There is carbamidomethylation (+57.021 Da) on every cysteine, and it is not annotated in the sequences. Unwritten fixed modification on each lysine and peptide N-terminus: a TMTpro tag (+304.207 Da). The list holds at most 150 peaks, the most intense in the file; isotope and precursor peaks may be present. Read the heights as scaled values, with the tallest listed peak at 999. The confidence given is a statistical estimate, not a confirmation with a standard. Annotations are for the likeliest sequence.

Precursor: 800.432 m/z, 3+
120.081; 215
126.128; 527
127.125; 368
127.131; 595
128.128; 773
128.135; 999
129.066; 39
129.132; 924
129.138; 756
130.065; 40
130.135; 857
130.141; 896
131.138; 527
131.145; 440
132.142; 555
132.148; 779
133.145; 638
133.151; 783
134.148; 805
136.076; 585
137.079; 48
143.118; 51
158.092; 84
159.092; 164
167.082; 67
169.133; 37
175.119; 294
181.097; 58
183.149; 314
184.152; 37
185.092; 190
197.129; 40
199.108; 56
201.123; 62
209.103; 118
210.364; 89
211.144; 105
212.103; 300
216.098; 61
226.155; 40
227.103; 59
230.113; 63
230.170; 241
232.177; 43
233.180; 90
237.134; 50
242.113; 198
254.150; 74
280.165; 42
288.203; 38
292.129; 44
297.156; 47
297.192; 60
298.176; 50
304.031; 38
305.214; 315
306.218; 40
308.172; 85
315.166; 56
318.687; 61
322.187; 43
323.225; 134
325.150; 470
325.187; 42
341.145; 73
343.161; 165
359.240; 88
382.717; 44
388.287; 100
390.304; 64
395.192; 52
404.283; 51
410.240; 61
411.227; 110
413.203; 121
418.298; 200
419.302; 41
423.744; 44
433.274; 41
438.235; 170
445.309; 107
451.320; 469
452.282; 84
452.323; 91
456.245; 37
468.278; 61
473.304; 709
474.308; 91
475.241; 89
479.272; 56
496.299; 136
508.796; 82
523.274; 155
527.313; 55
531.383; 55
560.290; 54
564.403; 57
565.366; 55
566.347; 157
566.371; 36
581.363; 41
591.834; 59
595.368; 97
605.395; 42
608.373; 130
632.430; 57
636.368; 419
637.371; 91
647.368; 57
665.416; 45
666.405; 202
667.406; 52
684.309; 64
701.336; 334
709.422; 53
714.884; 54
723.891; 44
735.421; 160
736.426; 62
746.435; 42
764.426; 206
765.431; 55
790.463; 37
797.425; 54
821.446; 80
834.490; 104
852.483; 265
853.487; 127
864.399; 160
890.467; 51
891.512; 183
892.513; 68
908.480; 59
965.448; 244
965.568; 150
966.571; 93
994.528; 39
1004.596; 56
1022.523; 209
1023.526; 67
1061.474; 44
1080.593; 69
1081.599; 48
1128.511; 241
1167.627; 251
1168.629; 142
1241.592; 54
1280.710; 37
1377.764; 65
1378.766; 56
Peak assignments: 175.119 -> y1 +R, 288.203 -> y2 +L, 359.240 -> y3 +A, 496.299 -> y4 +H, 595.368 -> y5 +V, 666.405 -> y6 +A, 852.483 -> y7 +W, 965.568 -> y8 +I, 1080.593 -> y9 +D, 1167.627 -> y10 +S, 1280.710 -> y11 +I, 1377.764 -> y12 +P, 473.304 -> b2 +PA, 636.368 -> b3 +Y, 764.426 -> b4 +Q, 821.446 -> b5 +G, 908.480 -> b6 +S, 1022.523 -> b7 +N, 158.092 -> y1-NH3, 479.272 -> y4-NH3, 890.467 -> b6-H2O, 445.309 -> a2, 608.373 -> a3, 736.426 -> a4, 994.528 -> a7, 280.165 -> PIS-H2O internal, 298.176 -> PIS internal, 308.172 -> AVH internal, 322.187 -> HAL internal, 325.187 -> NPI internal, 413.203 -> PISD internal, 136.076 -> immonium Y, 159.092 -> immonium W, 305.214 -> whole tag, 126.128 -> reporter ion, 127.125 -> reporter ion, 127.131 -> reporter ion, 128.128 -> reporter ion, 128.135 -> reporter ion, 129.132 -> reporter ion, 129.138 -> reporter ion, 130.135 -> reporter ion, 130.141 -> reporter ion, 131.138 -> reporter ion, 131.145 -> reporter ion, 132.142 -> reporter ion, 132.148 -> reporter ion, 133.145 -> reporter ion, 133.151 -> reporter ion, 134.148 -> reporter ion, 137.079 -> immonium Y M+1, 306.218 -> whole tag M+1, 474.308 -> b2 M+1, 637.371 -> b3 M+1, 667.406 -> y6 M+1, 765.431 -> b4 M+1, 853.487 -> y7 M+1, 966.571 -> y8 M+1, 1023.526 -> b7 M+1, 1081.599 -> y9 M+1, 1168.629 -> y10 M+1, 1378.766 -> y12 M+1
What it could be:
1. PAYQGSNPISDIWAVHALR [high, 99%]
Elemental formula: C103[13C]7H168N28[15N]2O30; Intensity explained: 67%; Source protein: Hydroxyacid-oxoacid transhydrogenase, mitochondrial (Adhfe1, Q4QQW3); Residues whose order the peaks leave open: P1-A2

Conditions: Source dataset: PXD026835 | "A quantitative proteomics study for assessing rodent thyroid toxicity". Organism(s): Rattus norvegicus. Sample conditions: strain: Wistar (RjHan:WI), male; material: liver; fraction: 2. Protein cleavage by trypsin. Acquired on Q Exactive HF with HCD.